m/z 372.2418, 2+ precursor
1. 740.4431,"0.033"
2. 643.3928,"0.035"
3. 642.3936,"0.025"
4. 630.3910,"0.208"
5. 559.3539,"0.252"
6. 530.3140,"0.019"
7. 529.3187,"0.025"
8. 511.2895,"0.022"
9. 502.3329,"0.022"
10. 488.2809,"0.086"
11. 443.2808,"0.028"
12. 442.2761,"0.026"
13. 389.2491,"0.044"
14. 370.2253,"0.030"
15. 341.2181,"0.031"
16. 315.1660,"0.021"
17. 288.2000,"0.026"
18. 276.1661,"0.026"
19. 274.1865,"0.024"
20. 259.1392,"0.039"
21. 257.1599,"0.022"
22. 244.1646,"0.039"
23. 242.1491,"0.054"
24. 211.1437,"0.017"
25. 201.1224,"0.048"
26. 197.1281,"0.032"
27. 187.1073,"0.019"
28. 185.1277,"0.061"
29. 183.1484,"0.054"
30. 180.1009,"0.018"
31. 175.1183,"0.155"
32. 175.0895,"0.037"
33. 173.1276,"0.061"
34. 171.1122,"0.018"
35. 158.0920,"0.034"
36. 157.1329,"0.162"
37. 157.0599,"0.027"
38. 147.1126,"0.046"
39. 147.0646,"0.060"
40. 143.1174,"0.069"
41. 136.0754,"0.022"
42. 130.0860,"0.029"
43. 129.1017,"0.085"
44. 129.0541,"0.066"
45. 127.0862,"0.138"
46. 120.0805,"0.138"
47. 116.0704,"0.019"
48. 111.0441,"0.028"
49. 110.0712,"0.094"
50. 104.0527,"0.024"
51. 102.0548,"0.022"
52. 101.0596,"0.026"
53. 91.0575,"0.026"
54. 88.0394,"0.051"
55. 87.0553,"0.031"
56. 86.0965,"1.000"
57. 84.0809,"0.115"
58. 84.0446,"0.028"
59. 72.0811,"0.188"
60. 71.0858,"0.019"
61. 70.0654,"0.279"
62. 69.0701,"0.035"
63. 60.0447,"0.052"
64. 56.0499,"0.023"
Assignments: 175.1183 = y1+ +R | 276.1661 = y2+ +T | 389.2491 = y3+ +L | 502.3329 = y4+ +L | 559.3539 = y5+ +G | 630.3910 = y6+ +A | 185.1277 = b2+ +LA | 242.1491 = b3+ +G | 158.0920 = y1-NH3+ | 259.1392 = y2-NH3+ | 157.1329 = a2+ | 143.1174 = int GL-CO | 171.1122 = int GL | 86.0965 = imm. L/I
Candidate peptides: {"LAGLLTR": 0.99}
Chemical formula: C33H62N10O9
Error: -1.4 ppm
Backbone bonds with an ion: 6 of 6
Protein match: Small ribosomal subunit protein uS9m (MEDL_66550, A0A8S3VC88)
Location: 377-383
Species: Mytilus edulis
Observed mass: 742.469 Da
Residues the ladder does not order: none

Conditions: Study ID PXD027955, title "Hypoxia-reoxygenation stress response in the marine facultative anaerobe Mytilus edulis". Species: Mytilus edulis. Sample conditions: material: digestive gland mitochondria; extract: phosphoprotein enrichment; treatment: normoxic control. The digest was prepared with trypsin. Acquisition was done on Q Exactive.